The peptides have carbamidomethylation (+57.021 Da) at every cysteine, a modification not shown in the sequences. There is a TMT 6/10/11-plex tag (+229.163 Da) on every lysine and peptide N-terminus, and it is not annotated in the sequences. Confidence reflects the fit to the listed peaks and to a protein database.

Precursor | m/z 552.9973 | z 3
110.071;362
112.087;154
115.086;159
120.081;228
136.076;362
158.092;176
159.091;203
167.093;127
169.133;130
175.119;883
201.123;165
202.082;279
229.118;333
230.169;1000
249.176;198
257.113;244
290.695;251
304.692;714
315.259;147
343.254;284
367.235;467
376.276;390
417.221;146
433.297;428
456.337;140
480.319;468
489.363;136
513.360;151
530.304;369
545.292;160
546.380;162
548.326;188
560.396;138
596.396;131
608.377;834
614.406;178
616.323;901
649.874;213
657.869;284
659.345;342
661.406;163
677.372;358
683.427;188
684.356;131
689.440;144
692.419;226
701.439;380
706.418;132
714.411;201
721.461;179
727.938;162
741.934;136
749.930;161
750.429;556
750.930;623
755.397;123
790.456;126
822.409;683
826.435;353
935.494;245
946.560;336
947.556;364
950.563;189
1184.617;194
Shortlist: {"LLGTSLARPCIAR": "99%"}
Elemental formula: C69[13C]4H130N21[15N]O19S; Calculated monoisotopic mass: 1655.9708 Da; Precursor mass error: -0.4 ppm; Explained intensity: 32%; Cleavages seen: 9 of 12; Protein match: Argininosuccinate synthase (Ass1, P16460); Measured neutral mass: 1655.970 Da; Residues the ladder does not order: L6-R8, P9-C10
Annotated peaks: imm. R-NH3 at 112.087; y1-NH3 at 158.092; y1 at 175.119; cleaved tag at 230.169; a1 at 315.259; b1 at 343.254; b2 at 456.337; b3 at 513.360; b4-H2O at 596.396; b4 at 614.406; y5 at 616.323; b10++ at 649.874; y12++ at 657.869; b5-H2O at 683.427; b5 at 701.439; b11++ at 706.418; b12++ at 741.934; y6-NH3 at 755.397; y7-NH3 at 826.435; y11-NH3 at 1184.617

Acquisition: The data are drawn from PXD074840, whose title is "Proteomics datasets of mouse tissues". Derived from Mus musculus. Conditions of this sample: strain: C57BL/6N; sex: male and female mixed in TMT set. Proteins were subjected to digestion with trypsin. MS2 spectra: HCD, acquired on Orbitrap Exploris 240.